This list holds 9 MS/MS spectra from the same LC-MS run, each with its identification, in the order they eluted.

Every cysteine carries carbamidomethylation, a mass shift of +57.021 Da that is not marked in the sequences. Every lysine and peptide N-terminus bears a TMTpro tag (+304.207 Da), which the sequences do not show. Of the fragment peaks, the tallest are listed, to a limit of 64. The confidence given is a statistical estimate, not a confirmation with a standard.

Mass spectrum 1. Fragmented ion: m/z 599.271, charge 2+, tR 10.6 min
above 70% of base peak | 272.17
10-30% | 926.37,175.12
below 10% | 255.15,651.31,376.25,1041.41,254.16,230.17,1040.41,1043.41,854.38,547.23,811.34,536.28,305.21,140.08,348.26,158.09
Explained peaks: y1 +R 175.12, y2 +P 272.17, y4 +CD 547.23, b1 +A 376.25, b2 +C 536.28, b3 +D 651.31, b4 +C 811.34, b5 +D 926.37, y1-NH3 158.09, y2-H2O 254.16, y2-NH3 255.15, a1 348.26, intact tag 305.21
ID: ACDCDPR
Probability: 99%
Chemical formula: C40[13C]7H77N13[15N]2O17S2 | Order not shown by the fragments: none

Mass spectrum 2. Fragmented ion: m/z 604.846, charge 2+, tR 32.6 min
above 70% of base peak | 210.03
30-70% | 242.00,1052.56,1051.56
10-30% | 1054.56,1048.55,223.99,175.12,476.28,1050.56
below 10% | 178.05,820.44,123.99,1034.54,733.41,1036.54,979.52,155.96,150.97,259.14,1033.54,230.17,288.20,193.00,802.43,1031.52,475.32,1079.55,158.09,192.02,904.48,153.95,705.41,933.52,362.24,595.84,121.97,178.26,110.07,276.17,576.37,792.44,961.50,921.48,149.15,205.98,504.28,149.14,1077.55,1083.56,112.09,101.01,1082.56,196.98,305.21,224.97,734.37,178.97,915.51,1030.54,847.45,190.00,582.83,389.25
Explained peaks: y1 +R 175.12, y2 +T 276.17, y3 +I 389.25, y4 +S 476.28, y6 +EE 734.37, y7 +L 847.45, b1 +G 362.24, b2 +L 475.32, b4 +EE 733.41, b5 +S 820.44, b6 +I 933.52, y1-NH3 158.09, y2-NH3 259.14, b5-H2O 802.43, b6-H2O 915.51, a3 576.37, a4 705.41, a5 792.44, parent-H2O²⁺ 595.84, Imm-R-NH3 112.09, intact tag 305.21
ID: GLEESITR
Probability: 90%
Chemical formula: C45[13C]7H90N12[15N]2O18 | Protein: Paralemmin-1 (Palm, Q9Z0P4) | Taxon: Mus musculus | Order not shown by the fragments: none

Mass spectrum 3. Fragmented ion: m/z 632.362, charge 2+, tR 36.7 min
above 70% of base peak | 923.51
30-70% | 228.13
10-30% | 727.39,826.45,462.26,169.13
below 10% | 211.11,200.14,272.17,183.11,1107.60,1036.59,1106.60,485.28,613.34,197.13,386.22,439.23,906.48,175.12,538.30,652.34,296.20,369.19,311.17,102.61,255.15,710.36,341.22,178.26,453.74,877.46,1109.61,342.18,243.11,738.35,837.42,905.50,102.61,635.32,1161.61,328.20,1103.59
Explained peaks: y1 +R 175.12, b5 877.46, y6-NH3 727.39
ID: QSVEEIVR
Probability: 90%
Chemical formula: C48[13C]7H95N13[15N]2O18 | Protein: Phosphoglucomutase-like protein 5 (Pgm5, Q8BZF8) | Taxon: Mus musculus | Order not shown by the fragments: Q1-E5, I6-V7

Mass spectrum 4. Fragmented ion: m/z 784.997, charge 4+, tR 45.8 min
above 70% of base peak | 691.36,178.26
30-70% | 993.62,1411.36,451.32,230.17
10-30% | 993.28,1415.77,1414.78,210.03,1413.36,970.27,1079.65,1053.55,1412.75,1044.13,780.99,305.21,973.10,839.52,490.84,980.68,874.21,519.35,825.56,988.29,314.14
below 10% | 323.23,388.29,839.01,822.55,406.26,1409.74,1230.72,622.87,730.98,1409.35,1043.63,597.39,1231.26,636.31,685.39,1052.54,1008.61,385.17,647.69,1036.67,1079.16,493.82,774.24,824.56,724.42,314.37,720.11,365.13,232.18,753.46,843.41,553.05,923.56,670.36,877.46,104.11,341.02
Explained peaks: y1 +K 451.32, y3 +PK 980.68, y3²⁺ 490.84, y6²⁺ +AAA 597.39, y9²⁺ +PAV 730.98, b1 +T 406.26, b2 +I 519.35, b6²⁺ 493.82, b8²⁺ +EE 622.87, b9²⁺ +K 839.01, b14²⁺ 1043.63, b15²⁺ +A 1079.16, intact tag 305.21, b9²⁺+i 839.52, b14²⁺+i 1044.13, b15²⁺+i 1079.65
ID: TIPITREEKPAVAAAPKK
Probability: 90%
Chemical formula: C118[13C]28H250N28[15N]8O37 | Protein: Alpha-crystallin B chain (Cryab, P23927) | Taxon: Mus musculus | Order not shown by the fragments: P3-R6, P10-V12, P16-K17

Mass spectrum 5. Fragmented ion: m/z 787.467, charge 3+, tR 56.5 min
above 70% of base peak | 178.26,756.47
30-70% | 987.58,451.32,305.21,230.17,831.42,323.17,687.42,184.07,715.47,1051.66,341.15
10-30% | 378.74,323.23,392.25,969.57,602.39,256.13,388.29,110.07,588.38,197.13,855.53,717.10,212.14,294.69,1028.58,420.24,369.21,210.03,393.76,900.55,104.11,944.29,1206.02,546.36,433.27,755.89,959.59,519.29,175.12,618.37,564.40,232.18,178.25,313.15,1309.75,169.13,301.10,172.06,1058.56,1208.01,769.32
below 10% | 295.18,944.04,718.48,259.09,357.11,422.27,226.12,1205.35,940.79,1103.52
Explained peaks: y1 +K 451.32, y2 +H 588.38, y2²⁺ 294.69, y4 +PA 756.47, y4²⁺ 378.74, y5 +V 855.53, y7 +PV 1051.66, y10²⁺ +PPQ 687.42, b1 +S 392.25, b3 +PL 602.39, b4 +L 715.47, b7 +AGG 900.55, b8 +S 987.58, b11 +PPQ 1309.75, b8-H2O 969.57, a8 959.59, PPQ internal 323.17, PPQPV internal 519.29, PPQPVV internal 618.37, Imm-H 110.07, intact tag 305.21
ID: SPLLAGGSPPQPVVPAHK
Probability: 90%
Chemical formula: C96[13C]14H180N24[15N]4O28 | Protein: Nucleoporin NUP35 (Nup35, Q8R4R6) | Taxon: Mus musculus | Order not shown by the fragments: P2-L3, A5-G7, P9-Q11, P12-V13, P15-A16

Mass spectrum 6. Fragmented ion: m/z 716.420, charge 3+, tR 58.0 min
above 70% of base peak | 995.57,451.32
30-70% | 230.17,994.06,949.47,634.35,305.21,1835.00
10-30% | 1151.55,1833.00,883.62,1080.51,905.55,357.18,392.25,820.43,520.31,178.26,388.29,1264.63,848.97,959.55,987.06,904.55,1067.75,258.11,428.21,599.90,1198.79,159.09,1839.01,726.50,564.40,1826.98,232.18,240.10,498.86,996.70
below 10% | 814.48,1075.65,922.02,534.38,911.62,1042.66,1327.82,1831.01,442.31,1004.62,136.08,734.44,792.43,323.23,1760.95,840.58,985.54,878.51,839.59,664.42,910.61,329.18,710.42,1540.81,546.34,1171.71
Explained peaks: y1 +K 451.32, y2 +K 883.62, y2²⁺ 442.31, y3 +I 996.70, y3²⁺ 498.86, y4 +A 1067.75, y4²⁺ 534.38, y5 +M 1198.79, y5²⁺ 599.90, y6 +E 1327.82, y6²⁺ 664.42, y8²⁺ +NW 814.48, y9²⁺ +Q 878.51, b1 +S 392.25, b2 +Q 520.31, b3 +N 634.35, b4 +W 820.43, b5 +E 949.47, b6 +M 1080.51, b7 +A 1151.55, b8 +I 1264.63, b9²⁺ +K 848.97, a4 792.43, parent-H2O³⁺ 710.42, Imm-W 159.09, intact tag 305.21
ID: SQNWEMAIKK
Probability: 99%
Chemical formula: C78[13C]21H162N18[15N]6O25S | Protein: Peptidyl-prolyl cis-trans isomerase D (Ppid, Q9CR16) | Taxon: Mus musculus | Order not shown by the fragments: none

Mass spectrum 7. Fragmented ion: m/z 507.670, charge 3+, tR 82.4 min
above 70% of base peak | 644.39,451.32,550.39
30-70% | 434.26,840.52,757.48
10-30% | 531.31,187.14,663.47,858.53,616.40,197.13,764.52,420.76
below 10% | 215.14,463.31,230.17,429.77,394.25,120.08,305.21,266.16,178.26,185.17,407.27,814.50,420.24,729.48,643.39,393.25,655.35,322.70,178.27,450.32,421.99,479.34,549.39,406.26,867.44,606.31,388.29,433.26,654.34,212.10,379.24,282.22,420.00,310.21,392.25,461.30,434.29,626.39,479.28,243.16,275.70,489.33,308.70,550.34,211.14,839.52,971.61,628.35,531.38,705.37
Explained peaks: y1 +K 451.32, y2 +V 550.39, y2²⁺ 275.70, y3 +L 663.47, y4 +T 764.52, b1 +E 434.26, b2 +P 531.31, b3 +L 644.39, b4 +L 757.48, b5 +T 858.53, b6 +L 971.61, b3-H2O 626.39, b5-H2O 840.52, a1 406.26, a3 616.40, a4 729.48, LT-CO internal 187.14, LT-H2O internal 197.13, PL internal 211.14, LT internal 215.14, intact tag 305.21
ID: EPLLTLVK
Probability: 99%
Chemical formula: C59[13C]14H127N11[15N]4O18 | Protein: 26S proteasome non-ATPase regulatory subunit 2 (Psmd2, Q8VDM4) | Taxon: Mus musculus | Order not shown by the fragments: none

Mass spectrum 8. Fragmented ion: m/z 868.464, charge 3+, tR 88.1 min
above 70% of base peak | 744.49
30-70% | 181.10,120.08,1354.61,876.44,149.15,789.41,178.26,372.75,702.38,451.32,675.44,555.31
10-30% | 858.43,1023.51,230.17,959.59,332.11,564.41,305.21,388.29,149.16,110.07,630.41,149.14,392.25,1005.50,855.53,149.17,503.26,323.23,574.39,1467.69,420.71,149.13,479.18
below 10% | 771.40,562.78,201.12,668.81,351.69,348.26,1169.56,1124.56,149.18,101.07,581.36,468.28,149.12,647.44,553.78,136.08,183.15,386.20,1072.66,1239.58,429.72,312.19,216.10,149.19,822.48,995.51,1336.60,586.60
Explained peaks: y1 +K 451.32, y2 +L 564.41, b1 +S 392.25, b2 +Y 555.31, b3 +F 702.38, b4 +S 789.41, b5 +S 876.44, b6 +F 1023.51, b7 +T 1124.56, b8 +D 1239.58, b9 +D 1354.61, b10 +I 1467.69, y3-CH4SO 647.44, y4-CH4SO 744.49, y6-CH4SO 959.59, y7-CH4SO 1072.66, b4-H2O 771.40, b5-H2O 858.43, b6-H2O 1005.50, b9-H2O 1336.60, a6 995.51, TDD internal 332.11, FTDD internal 479.18, Imm-Q 101.07, Imm-F 120.08, Imm-Y 136.08, intact tag 305.21
ID: SYFSSFTDDIISQPM(+15.99)LK
Probability: 90%
Chemical formula: C106[13C]14H185N21[15N]4O36S | Order not shown by the fragments: I11-M15

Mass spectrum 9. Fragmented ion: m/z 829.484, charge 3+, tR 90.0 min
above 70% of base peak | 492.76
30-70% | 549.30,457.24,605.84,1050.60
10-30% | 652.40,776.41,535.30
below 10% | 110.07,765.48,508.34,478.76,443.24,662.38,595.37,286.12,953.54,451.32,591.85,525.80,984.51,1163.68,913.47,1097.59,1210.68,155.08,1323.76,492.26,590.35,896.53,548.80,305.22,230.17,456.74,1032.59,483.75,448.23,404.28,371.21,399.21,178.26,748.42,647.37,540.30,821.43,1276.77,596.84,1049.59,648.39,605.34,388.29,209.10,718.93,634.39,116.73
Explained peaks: y1 +K 451.32, y2 +G 508.34, y3 +S 595.37, y4 +G 652.40, y5 +L 765.48, y6 +M 896.53, y7 +G 953.54, y8 +P 1050.60, y8²⁺ 525.80, y9 +L 1163.68, y10 +L 1276.77, b1 +V 404.28, b3 +GE 590.35, b4 +G 647.37, b5 +E 776.41, b6 +H 913.47, b6²⁺ 457.24, b7 +A 984.51, b7²⁺ 492.76, b8 +I 1097.59, b8²⁺ 549.30, b9 +L 1210.68, b9²⁺ 605.84, b10 +L 1323.76, b10²⁺ 662.38, b11²⁺ +L 718.93, y4-H2O 634.39, y8-H2O 1032.59, b6-H2O²⁺ 448.23, b7-H2O²⁺ 483.75, b8-H2O²⁺ 540.30, b9-H2O²⁺ 596.84, a5 748.42, PG internal 155.08, HA internal 209.10, PGM internal 286.12, LPGM internal 399.21, Imm-H 110.07, intact tag 305.22
ID: VGEGEHAILLLPGMLGSGK
Probability: 99%
Chemical formula: C99[13C]14H190N24[15N]4O31S | Protein: Serine hydrolase BPHL (Bphl, Q8R164) | Taxon: Mus musculus | Order not shown by the fragments: G2-E3

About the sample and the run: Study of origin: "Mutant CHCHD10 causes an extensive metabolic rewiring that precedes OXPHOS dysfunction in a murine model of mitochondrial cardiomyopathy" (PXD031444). Species: Mus musculus. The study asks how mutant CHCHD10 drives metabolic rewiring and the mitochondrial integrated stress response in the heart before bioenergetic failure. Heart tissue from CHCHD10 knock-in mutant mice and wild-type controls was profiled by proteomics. Recorded for this sample: material: heart. Cleavage enzyme: trypsin. Acquired on Orbitrap Fusion Lumos with HCD.